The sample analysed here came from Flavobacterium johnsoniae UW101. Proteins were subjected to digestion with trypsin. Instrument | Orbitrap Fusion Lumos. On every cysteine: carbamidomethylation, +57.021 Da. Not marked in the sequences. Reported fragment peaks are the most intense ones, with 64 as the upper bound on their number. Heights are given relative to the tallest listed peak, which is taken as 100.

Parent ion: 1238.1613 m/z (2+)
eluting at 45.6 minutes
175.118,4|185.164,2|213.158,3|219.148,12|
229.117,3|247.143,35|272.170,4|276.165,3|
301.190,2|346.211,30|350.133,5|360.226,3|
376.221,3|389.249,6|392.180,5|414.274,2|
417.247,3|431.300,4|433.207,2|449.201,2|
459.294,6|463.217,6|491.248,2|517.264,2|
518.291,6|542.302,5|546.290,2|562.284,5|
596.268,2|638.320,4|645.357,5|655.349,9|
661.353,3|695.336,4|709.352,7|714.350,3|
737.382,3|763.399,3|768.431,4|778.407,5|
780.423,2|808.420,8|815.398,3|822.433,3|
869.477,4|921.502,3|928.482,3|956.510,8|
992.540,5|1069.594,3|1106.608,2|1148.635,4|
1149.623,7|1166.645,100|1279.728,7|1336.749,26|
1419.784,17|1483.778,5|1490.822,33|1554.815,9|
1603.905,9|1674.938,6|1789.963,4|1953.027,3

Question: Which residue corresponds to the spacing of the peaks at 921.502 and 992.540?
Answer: The step is 71.038; alanine (A) has residue mass 71.037 and matches it.

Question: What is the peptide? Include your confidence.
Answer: VFVIYDAIAM(+15.99)GIPLSTIHEITR
Assignment confidence: secure, 99%

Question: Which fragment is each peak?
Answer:
1166.645: y(10)
247.143: b(2)
1490.822: y(14)-CH4SO
346.211: b(3)
1336.749: y(12)
1419.784: y(13)-CH4SO
219.148: a(2)
655.349: y(5)
1603.905: y(15)-CH4SO
1554.815: y(14)
808.420: b(7)
956.510: y(8)
1279.728: y(11)
1149.623: y(10)-NH3
1674.938: y(16)-CH4SO
459.294: b(4)
518.291: y(4)
389.249: y(3)
463.217: int IYDA
350.133: int YDA
1483.778: y(13)
392.180: int IYD
992.540: b(9)
869.477: y(7)
768.431: y(6)
638.320: y(5)-NH3
1148.635: y(10)-H2O
431.300: a(4)
175.118: y(1)
1789.963: y(17)-CH4SO
737.382: b(6)
213.158: int VI
1069.594: y(9)
360.226: int FVI
1953.027: y(18)-CH4SO
921.502: b(8)
276.165: y(2)
376.221: int VIY
491.248: int VIYD
185.164: int VI-CO
780.423: a(7)

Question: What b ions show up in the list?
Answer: b2, b3, b4, b6, b7, b8 and b9.

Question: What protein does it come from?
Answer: Carbamoyl-phosphate synthase, large subunit (carB, A5FNT7), residues 435 to 456.

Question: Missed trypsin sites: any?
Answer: Zero.

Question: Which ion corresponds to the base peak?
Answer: That peak, m/z 1166.645, is y(10): the last 10 residues (PLSTIHEITR), charge 1+.